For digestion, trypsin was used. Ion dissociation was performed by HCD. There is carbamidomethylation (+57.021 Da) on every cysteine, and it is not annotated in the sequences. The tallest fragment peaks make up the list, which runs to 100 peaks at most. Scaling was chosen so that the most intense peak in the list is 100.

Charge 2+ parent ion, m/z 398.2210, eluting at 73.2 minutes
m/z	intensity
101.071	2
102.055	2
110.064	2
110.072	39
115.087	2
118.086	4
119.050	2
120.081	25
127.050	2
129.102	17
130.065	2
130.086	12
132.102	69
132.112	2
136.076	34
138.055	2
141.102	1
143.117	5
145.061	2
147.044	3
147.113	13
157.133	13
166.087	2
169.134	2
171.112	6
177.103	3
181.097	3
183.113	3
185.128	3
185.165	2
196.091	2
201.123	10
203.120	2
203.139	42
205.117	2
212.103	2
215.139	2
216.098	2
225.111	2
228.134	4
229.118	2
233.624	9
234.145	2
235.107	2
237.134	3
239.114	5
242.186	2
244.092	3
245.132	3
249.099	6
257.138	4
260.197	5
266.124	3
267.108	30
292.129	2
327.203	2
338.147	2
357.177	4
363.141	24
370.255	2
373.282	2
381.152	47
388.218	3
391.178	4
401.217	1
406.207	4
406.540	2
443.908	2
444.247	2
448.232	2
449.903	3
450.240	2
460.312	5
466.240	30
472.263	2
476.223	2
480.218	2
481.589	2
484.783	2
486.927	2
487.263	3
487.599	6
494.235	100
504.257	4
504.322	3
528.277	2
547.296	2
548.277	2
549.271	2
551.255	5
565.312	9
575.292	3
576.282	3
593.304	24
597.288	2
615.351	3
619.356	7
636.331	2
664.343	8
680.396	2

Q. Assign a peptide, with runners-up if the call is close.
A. HENIVAL
Confidence in the match: 0.95

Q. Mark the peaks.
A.
  494.235 b4
  132.102 y1
  381.152 b3
  203.139 y2
  110.072 imm(H)
  466.240 a4
  267.108 b2
  363.141 b3-H2O
  593.304 b5
  565.312 a5
  664.343 b6
  171.112 VA internal
  249.099 b2-H2O
  143.117 VA-CO internal
  239.114 a2
  228.134 NI internal
  357.177 ENI internal
  244.092 EN internal
  575.292 b5-H2O
  185.128 y2-H2O
  576.282 b5-NH3
  102.055 imm(E)
  216.098 EN-CO internal
  476.223 b4-H2O
  327.203 NIV internal

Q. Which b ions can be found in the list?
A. b2, b3, b4, b5 and b6.